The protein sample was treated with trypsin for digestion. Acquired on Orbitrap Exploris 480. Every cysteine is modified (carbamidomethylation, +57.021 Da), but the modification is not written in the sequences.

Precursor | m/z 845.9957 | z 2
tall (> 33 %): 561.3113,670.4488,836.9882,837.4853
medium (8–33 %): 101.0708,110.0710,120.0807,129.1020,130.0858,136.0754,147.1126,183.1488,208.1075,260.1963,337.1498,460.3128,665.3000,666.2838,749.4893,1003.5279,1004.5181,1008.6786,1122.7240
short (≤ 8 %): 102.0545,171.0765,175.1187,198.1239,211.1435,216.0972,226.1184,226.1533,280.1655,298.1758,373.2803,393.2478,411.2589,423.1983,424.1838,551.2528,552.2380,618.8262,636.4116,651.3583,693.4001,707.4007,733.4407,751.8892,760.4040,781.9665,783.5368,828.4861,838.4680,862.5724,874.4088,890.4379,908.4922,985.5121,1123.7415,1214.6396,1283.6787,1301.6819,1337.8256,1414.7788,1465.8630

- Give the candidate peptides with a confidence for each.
  QPQSQNPKLPLSILK
How sure: 0.99

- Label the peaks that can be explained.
  101.07 a1, 129.10 y1-H2O, 130.09 y1-NH3, 147.11 y1, 183.15 internal LP-CO, 198.12 a2, 208.11 b2-H2O, 211.14 internal LP, 216.10 internal QS, 226.12 b2, 226.15 internal PK, 260.20 y2, 280.17 internal PLS-H2O, 298.18 internal PLS, 337.15 b3-NH3, 373.28 y3, 411.26 internal LPLS, 423.20 b4-H2O, 424.18 b4-NH3, 460.31 y4, 551.25 b5-H2O, 552.24 b5-NH3, 636.41 internal PKLPLS, 665.30 b6-H2O, 666.28 b6-NH3, 670.45 y6, 707.40 b13-H2O 2+, 733.44 y13 2+, 781.97 y14 2+, 783.54 y7, 836.99 parent-H2O 2+, 837.49 parent-NH3 2+, 1003.53 b9-H2O, 1004.52 b9-NH3, 1008.68 y9, 1122.72 y10, 1301.68 b12-NH3, 1337.83 y12, 1414.78 b13-NH3, 1465.86 y13

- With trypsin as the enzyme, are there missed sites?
  1, C-terminal to K8.

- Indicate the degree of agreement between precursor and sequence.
  Compared with the calculated m/z (845.9962), the error amounts to -0.5 ppm.